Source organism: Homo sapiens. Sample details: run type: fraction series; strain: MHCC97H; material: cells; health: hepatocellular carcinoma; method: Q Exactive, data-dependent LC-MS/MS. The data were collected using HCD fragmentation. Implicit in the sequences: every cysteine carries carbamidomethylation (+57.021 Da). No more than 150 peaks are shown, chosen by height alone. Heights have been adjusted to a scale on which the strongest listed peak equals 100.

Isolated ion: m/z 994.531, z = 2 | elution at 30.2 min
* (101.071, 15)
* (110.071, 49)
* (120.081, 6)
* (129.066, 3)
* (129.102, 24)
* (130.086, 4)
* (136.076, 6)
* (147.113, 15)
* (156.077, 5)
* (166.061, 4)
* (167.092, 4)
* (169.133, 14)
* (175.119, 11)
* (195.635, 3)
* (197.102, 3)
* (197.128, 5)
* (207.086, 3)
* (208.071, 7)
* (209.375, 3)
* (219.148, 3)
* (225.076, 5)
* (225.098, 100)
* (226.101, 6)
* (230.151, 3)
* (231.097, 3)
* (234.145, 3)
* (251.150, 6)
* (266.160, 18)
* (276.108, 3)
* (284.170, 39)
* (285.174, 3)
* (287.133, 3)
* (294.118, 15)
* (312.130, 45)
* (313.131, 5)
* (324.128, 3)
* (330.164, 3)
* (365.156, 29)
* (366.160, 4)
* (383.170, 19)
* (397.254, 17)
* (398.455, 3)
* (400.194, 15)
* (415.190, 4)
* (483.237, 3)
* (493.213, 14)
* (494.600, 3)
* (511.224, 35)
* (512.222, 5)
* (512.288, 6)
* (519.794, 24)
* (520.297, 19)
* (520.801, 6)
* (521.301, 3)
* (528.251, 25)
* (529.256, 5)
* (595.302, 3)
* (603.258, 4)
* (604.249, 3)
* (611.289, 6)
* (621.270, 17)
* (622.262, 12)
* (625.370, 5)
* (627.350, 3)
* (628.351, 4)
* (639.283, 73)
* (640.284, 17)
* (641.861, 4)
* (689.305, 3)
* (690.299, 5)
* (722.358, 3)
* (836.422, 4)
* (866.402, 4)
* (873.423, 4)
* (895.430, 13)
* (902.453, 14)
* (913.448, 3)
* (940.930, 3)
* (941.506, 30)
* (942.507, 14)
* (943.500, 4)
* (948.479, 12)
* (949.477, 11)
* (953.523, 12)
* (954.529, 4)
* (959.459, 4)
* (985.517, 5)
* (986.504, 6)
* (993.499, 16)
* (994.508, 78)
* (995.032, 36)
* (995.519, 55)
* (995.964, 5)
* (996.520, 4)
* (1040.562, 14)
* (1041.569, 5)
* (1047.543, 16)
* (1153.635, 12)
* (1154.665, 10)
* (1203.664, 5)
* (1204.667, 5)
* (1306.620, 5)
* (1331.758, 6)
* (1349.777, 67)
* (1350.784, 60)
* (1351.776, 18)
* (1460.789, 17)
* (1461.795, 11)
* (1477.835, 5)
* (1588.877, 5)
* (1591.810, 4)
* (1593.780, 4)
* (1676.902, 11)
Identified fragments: imm(Q) (101.071), imm(H) (110.071), y1-H2O (129.102), y1-NH3 (130.086), y1 (147.113), int. PV-CO (169.133), a2 (197.102), int. PV (197.128), b2-H2O (207.086), b2 (225.098), b2 isotope (226.101), int. IH (251.150), y2-H2O (266.160), y2 (284.170), y2 isotope (285.174), int. SAQ (287.133), b3-H2O (294.118), b3 (312.130), b3 isotope (313.131), int. TLD (330.164), b4-H2O (365.156), b4-H2O isotope (366.160), b4 (383.170), y3 (397.254), int. SAQQ (415.190), b5-H2O (493.213), b5 (511.224), y4 (512.288), a6 (611.289), b6-H2O (621.270), b6-NH3 (622.262), y5 (625.370), b6 (639.283), b6 isotope (640.284), y8 (941.506), y8 isotope (942.507), b9 (948.479), b9 isotope (949.477), precursor-H2O 2+ (985.517), y9 (1040.562), y9 isotope (1041.569), b10 (1047.543), y10 (1153.635), y12-H2O (1331.758), y12 (1349.777), y12 isotope (1350.784), y12 2nd isotope (1351.776), y13-NH3 (1460.789), y13-NH3 isotope (1461.795), y13 (1477.835), y14-NH3 (1588.877), b15 (1591.810), y15 (1676.902)
Peptide: SHSAQQPVLVSQTLDIHK
Certainty: 0.99
Close rivals: none
Modified residues: none
Elemental formula: C86H142N26O28
Monoisotopic mass: 1987.0487 Da
Intensity explained: 65%
Backbone bonds with an ion: 13 of 17
From protein: Zinc finger transcription factor Trps1 (TRPS1, Q9UHF7)
Residues: 1013-1030
Protein's organism: Homo sapiens
Neutral mass: 1987.047 Da